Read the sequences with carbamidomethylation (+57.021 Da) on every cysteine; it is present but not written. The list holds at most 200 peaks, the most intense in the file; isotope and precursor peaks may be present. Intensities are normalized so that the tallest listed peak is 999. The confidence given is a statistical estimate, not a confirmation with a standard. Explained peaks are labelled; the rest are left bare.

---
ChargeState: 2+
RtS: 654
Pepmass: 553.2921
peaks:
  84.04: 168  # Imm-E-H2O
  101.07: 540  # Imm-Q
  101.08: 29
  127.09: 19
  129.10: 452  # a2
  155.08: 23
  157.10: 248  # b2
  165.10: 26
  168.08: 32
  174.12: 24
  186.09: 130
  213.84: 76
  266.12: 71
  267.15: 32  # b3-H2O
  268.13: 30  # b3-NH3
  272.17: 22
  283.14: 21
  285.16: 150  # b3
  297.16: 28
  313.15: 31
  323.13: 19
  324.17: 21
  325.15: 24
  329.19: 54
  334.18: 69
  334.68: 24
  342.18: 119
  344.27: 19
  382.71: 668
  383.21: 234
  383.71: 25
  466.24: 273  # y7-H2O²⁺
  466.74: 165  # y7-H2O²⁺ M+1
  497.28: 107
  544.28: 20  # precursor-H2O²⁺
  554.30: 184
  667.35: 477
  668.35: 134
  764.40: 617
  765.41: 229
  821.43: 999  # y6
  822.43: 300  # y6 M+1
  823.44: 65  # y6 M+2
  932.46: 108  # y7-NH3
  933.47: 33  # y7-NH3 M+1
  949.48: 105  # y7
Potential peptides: {"GVQWM[+15.9949]ELVK": "75%"}

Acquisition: Origin (species): Homo sapiens. Discovery proteomics comparing the extracellular matrix of keloid dermis with normal scar and normal skin dermis, to describe qualitative matrix differences in pathological scarring. Each tissue was sequentially extracted, and the salt-soluble (NaCl) and integral guanidine-soluble (GuHCl) fractions were analysed separately. The sample: material: dermis (de-epithelialized skin); extract: 0.5 M sodium chloride (loosely bound ECM fraction). enzyme=trypsin. Analysis was carried out on Q Exactive.